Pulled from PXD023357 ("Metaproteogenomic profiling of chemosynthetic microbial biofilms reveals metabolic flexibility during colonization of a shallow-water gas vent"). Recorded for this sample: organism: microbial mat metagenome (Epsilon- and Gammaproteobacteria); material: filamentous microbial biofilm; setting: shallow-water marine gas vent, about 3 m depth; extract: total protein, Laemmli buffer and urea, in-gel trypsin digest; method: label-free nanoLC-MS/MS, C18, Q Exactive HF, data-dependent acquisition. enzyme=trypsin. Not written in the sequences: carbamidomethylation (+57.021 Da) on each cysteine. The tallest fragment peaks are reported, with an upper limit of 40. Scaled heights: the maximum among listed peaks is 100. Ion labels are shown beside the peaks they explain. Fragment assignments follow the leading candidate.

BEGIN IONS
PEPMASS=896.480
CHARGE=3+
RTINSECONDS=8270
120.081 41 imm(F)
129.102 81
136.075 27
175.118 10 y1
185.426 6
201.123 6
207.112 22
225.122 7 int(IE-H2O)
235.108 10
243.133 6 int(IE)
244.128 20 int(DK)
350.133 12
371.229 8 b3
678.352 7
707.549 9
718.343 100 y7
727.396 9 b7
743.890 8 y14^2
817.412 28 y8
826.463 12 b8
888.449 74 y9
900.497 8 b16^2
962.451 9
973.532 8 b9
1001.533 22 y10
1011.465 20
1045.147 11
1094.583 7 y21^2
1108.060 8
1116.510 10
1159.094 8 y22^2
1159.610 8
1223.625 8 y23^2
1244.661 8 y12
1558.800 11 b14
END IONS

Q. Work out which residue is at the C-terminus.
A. R, arginine.

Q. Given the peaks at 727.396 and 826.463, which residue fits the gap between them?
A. Measured gap 99.067 versus residue mass 99.068: a match to valine (V).

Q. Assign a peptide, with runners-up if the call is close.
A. KIEEGGIVFIDEIDKIAVPANSSSR
Confidence: confident

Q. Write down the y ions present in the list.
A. y1, y7, y8, y9, y10, y12, y14, y21, y22 and y23.

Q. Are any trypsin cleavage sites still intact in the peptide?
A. 2, C-terminal to K1 and K15.

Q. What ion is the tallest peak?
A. Ion: y7. m/z: 718.343. Corresponds to the last 7 residues (PANSSSR), charge 1+.

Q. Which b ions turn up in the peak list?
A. b3, b7, b8, b9, b14 and b16.